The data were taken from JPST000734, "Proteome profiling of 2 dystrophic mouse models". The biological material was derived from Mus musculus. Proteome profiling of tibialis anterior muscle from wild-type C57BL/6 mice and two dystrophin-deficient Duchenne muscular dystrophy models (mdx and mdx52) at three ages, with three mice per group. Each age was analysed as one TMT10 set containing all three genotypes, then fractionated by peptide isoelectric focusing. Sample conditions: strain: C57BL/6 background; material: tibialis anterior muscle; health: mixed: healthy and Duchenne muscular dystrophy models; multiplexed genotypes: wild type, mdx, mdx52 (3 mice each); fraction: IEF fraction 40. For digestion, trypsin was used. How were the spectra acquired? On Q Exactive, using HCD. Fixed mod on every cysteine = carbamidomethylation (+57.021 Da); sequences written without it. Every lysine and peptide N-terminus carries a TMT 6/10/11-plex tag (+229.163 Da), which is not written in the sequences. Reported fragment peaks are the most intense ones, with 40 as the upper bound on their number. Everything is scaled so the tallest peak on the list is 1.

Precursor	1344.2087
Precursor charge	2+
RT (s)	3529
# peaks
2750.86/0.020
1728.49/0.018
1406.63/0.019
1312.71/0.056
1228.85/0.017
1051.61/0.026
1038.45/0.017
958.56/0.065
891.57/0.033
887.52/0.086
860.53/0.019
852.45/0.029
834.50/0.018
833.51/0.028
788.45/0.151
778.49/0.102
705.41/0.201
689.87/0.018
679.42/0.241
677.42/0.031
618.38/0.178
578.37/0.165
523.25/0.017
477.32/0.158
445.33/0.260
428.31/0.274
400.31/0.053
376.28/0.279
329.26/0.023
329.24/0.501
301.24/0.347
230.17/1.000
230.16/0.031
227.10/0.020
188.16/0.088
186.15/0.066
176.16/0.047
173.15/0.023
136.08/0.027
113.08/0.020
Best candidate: VVW[Trp->Kynurenin]SM[Oxidation]VAENLEECIVTTTK (confidence 90%)
PTMs: oxidation to kynurenine on W3 and oxidation on M5
Mass error: +2.4 ppm
Share of listed intensity explained: 82%
Cleavages seen: 12 of 18
Taxon: Mus musculus
Stretches of unproven order: V6-E12
Peak annotations:
376.28	y1
477.32	y2
578.37	y3
679.42	y4
778.49	y5
891.57	y6
1051.61	y7
329.24	b1
428.31	b2
618.38	b3
705.41	b4
852.45	b5
788.45	b5-CH4SO
887.52	b6-CH4SO
958.56	b7-CH4SO
301.24	a1
400.31	a2
677.42	a4
230.17	intact tag